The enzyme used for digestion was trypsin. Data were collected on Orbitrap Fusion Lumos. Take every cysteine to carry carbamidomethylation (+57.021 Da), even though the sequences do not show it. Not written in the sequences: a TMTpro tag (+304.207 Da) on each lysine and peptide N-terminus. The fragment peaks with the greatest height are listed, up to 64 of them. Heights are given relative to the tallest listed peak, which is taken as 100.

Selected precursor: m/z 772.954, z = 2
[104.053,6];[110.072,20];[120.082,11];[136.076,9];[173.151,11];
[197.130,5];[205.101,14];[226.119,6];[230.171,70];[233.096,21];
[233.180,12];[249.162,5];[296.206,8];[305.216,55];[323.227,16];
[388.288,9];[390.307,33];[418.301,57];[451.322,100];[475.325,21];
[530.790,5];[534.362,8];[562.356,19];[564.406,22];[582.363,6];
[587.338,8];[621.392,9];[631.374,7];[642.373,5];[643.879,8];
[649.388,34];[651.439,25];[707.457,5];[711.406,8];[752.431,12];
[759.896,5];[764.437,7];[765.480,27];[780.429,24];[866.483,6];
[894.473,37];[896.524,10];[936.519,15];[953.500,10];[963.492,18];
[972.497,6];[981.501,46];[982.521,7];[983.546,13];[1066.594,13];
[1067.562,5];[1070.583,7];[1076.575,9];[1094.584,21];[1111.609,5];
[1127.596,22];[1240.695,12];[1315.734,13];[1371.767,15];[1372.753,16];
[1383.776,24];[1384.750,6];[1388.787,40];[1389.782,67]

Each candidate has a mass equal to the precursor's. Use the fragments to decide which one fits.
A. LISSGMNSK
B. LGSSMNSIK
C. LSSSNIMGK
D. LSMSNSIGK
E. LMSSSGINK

(B)

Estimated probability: 99%
Fragment matches:
m/z 104.05: imm M
m/z 305.22: tag ion
m/z 390.31: a1
m/z 418.30: b1
m/z 451.32: y1
m/z 475.33: b2
m/z 534.36: a3
m/z 562.36: b3
m/z 564.41: y2
m/z 621.39: a4
m/z 631.37: b4-H2O
m/z 649.39: b4
m/z 651.44: y3
m/z 752.43: a5
m/z 764.44: parent-NH3²⁺
m/z 765.48: y4
m/z 780.43: b5
m/z 894.47: b6
m/z 896.52: y5
m/z 963.49: b7-H2O
m/z 981.50: b7
m/z 983.55: y6
m/z 1066.59: a8
m/z 1070.58: y7
m/z 1076.58: b8-H2O
m/z 1094.58: b8
m/z 1127.60: y8